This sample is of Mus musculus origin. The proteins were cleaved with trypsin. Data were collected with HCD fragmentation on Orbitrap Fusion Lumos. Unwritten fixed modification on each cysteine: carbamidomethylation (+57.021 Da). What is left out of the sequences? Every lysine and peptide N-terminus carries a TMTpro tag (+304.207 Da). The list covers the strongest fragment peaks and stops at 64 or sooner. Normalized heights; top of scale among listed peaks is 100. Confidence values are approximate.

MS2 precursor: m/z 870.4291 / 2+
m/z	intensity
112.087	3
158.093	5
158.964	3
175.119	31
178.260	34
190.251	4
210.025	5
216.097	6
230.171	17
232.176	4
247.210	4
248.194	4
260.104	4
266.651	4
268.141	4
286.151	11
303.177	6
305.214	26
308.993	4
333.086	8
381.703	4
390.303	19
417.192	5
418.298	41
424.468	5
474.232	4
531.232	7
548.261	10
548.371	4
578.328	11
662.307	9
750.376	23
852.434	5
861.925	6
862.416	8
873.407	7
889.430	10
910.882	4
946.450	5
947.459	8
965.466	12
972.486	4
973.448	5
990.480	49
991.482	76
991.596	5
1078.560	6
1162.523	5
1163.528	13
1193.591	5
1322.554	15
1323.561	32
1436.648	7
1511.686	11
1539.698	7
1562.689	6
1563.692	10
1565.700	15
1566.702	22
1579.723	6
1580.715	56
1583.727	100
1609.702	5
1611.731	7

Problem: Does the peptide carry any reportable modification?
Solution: No, nothing to report.

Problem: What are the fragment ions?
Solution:
990.480 → y8+
418.298 → b1+
175.119 → y1+
305.214 → cleaved tag
750.376 → b4+
390.303 → a1+
1322.554 → y11+
965.466 → b6+
286.151 → y2-NH3+
578.328 → b2+
548.261 → y4+
889.430 → y7+
662.307 → y5+
947.459 → b6-H2O+
333.086 → internal CGD
531.232 → y4-NH3+
1078.560 → b7+
303.177 → y2+
158.093 → y1-NH3+
417.192 → y3-NH3+
1162.523 → y10+
973.448 → y8-NH3+
112.087 → R-NH3 immonium

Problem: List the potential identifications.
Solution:
1) LCGDTNLNNMQR, very strong

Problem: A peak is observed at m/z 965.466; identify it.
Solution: At m/z 965.466: b6+, corresponding to the first 6 residues (LCGDTN), charge 1+.

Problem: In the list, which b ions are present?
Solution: b1, b2, b4, b6 and b7.

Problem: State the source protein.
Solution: Importin-5 (Ipo5, Q8BKC5), residues 265 to 276.